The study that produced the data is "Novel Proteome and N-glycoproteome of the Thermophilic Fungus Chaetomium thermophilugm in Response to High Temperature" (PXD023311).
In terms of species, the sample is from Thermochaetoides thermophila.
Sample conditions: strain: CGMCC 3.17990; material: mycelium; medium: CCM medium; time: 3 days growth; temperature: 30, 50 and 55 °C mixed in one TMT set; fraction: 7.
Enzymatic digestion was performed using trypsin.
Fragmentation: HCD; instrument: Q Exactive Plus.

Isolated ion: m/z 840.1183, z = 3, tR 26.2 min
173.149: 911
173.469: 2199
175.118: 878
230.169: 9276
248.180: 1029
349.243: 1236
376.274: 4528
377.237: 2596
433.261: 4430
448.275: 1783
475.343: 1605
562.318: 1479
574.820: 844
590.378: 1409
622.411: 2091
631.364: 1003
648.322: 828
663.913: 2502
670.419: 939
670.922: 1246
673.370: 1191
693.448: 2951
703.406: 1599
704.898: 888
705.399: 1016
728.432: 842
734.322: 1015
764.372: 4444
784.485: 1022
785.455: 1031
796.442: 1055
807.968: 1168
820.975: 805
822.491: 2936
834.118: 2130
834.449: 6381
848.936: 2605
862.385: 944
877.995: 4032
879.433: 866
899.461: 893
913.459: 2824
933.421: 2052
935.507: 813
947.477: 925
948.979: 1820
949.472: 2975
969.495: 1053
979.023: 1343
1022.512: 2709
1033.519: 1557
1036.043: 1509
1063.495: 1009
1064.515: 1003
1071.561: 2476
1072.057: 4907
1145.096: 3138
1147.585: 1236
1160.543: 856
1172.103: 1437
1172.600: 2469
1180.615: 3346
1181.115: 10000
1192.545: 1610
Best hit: [TMT6plex]-FANSDNANEFK[TMT6plex]EAFVK[TMT6plex], 0.99
Modifications: a TMT 6/10/11-plex tag on the N-terminus, a TMT 6/10/11-plex tag on K11 and a TMT 6/10/11-plex tag on K16; Monoisotopic mass: 2517.3472 Da; Mass error: -5.6 ppm; Source protein: Ran-specific GTPase-activating protein 1-like protein (CTHT_0026550, G0S6K6); Location: 193-208; Organism: Chaetomium thermophilum; Precursor neutral mass: 2517.333 Da; Residues whose order the peaks leave open: none
Peak labels:
| m/z | ion |
|---|---|
| 376.274 | y1+ |
| 475.343 | y2+ |
| 622.411 | y3+ |
| 693.448 | y4+ |
| 822.491 | y5+ |
| 590.378 | y6++ |
| 663.913 | y7++ |
| 728.432 | y8++ |
| 785.455 | y9++ |
| 820.975 | y10++ |
| 877.995 | y11++ |
| 935.507 | y12++ |
| 979.023 | y13++ |
| 1036.043 | y14++ |
| 1071.561 | y15++ |
| 377.237 | b1+ |
| 448.275 | b2+ |
| 562.318 | b3+ |
| 764.372 | b5+ |
| 1063.495 | b8+ |
| 1192.545 | b9+ |
| 848.936 | b11++ |
| 913.459 | b12++ |
| 948.979 | b13++ |
| 1022.512 | b14++ |
| 349.243 | a1+ |
| 834.118 | precursor-H2O+++ |
| 834.449 | precursor-NH3+++ |
| 230.169 | intact tag |
| 949.472 | b13++ 13C |
| 1072.057 | y15++ 13C |